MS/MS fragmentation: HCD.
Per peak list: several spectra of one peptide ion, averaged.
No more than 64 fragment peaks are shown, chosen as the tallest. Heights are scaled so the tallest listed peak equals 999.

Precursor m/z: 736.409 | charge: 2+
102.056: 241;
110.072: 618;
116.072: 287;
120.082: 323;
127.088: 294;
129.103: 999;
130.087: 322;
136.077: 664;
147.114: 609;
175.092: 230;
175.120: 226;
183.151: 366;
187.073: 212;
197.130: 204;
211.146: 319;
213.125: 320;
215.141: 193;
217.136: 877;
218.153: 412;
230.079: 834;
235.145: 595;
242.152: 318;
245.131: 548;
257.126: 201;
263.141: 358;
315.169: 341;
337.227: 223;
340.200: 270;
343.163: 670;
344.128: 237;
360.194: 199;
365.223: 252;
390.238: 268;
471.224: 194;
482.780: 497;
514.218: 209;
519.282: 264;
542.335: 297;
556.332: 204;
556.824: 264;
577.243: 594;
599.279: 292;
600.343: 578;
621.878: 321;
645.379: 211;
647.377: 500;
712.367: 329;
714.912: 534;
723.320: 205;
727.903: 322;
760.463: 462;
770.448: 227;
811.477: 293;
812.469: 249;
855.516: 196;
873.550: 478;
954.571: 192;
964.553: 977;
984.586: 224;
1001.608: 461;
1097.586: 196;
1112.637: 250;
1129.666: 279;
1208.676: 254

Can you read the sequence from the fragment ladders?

The 2+ precursor at m/z 736.409 corresponds to a neutral mass of 1470.803 Da.

The y series is read from the C-terminus and starts from water plus a proton (19.018):
y1 147.114: +128.096 = K
y2 218.153: +71.039 = A
y4 390.238: +172.085 = a gap consistent with A + T
y5 519.282: +129.044 = E
y6 647.377: +128.095 = K
y7 760.463: +113.086 = L/I
y8 873.550: +113.087 = L/I
y9 1001.608: +128.058 = Q
y10 1129.666: +128.058 = Q
Subtract the last y ion from the whole peptide (MH+): 342.14 = residues left unassigned

Here is the b series, read from the N-terminus and starting from a proton (1.007):
b2 230.079: +229.072 = a gap consistent with D + N
b3 343.163: +113.084 = L/I
b4 471.224: +128.061 = Q
b5 599.279: +128.055 = Q
b6 712.367: +113.088 = L/I

These steps get as far as [229.072 Da]LQQLLKE[172.085 Da]AK, leaving the gaps open. Leu and Ile weigh the same, so both are written L.

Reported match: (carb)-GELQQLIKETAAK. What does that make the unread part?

(carb)-GE accounts for the 229.072 gap (calc. 229.070).
TA accounts for the 172.085 gap (calc. 172.085).
Its calculated mass is 1470.804 Da, and the precursor gives 1470.803.

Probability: 99%
Labelled peaks: y1 at 147.11 | y2 at 218.15 | y4 at 390.24 | y5 at 519.28 | y6 at 647.38 | y7 at 760.46 | y8 at 873.55 | y9 at 1001.61 | y10 at 1129.67 | y11^2 at 621.88 | b2 at 230.08 | b3 at 343.16 | b4 at 471.22 | b5 at 599.28 | b6 at 712.37 | y1-H2O at 129.10 | y1-NH3 at 130.09 | y9-NH3 at 984.59 | y10-NH3 at 1112.64 | y10-H2O^2 at 556.33 | y10-NH3^2 at 556.82 | a3 at 315.17 | precursor-NH3^2 at 727.90 | immonium E at 102.06